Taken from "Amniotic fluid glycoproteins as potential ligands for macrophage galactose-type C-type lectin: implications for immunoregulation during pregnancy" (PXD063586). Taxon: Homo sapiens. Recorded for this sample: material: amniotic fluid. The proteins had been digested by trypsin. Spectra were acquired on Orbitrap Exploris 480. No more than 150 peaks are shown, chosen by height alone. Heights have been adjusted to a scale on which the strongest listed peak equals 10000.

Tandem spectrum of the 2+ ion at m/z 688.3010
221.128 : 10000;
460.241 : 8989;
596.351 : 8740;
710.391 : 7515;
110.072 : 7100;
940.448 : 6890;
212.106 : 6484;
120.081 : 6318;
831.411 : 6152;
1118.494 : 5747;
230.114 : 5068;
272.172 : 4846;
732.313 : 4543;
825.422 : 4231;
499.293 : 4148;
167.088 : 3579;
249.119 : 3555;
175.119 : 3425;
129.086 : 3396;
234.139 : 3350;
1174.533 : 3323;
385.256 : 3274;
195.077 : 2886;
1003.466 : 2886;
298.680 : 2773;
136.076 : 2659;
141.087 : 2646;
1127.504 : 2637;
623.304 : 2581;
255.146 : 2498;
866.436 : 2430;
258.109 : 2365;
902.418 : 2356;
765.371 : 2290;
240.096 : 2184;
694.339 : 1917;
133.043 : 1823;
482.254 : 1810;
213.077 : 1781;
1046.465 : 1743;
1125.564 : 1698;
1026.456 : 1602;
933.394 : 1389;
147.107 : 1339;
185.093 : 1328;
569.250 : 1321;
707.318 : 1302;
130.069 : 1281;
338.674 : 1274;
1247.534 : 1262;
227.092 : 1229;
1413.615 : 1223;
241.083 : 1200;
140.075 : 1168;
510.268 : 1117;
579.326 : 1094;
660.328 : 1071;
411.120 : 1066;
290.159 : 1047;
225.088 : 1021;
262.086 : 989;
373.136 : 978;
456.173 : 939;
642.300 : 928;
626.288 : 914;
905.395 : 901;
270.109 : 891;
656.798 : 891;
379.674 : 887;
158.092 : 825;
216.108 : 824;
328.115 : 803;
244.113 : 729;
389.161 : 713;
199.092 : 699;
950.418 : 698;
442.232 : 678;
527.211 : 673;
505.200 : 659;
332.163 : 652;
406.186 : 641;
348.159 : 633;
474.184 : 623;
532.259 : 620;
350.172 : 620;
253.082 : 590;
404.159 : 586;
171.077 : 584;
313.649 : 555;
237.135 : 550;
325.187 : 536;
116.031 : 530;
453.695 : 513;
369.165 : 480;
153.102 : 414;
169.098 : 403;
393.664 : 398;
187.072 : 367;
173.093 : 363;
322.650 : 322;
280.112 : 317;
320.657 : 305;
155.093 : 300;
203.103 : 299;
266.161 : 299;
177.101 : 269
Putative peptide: (cam)-AEDTAVYYC(cam)AR, 65%; AE(cam)DTAVYYC(cam)AR, 15%
Observed mass: 1374.587 Da
Peak labels, assuming the first:
| m/z | ion |
|---|---|
| 133.043 | Imm-C(cam) |
| 136.076 | Imm-Y |
| 158.092 | y1-NH3 |
| 175.119 | y1 |
| 230.114 | a2 |
| 240.096 | b2-H2O |
| 258.109 | b2 |
| 373.136 | b3 |
| 389.161 | y3-NH3 |
| 406.186 | y3 |
| 456.173 | b4-H2O |
| 474.184 | b4 |
| 527.211 | b5-H2O |
| 569.250 | y4 |
| 732.313 | y5 |
| 902.418 | y7 |
| 1003.466 | y8 |
| 1118.494 | y9 |
| 1247.534 | y10 |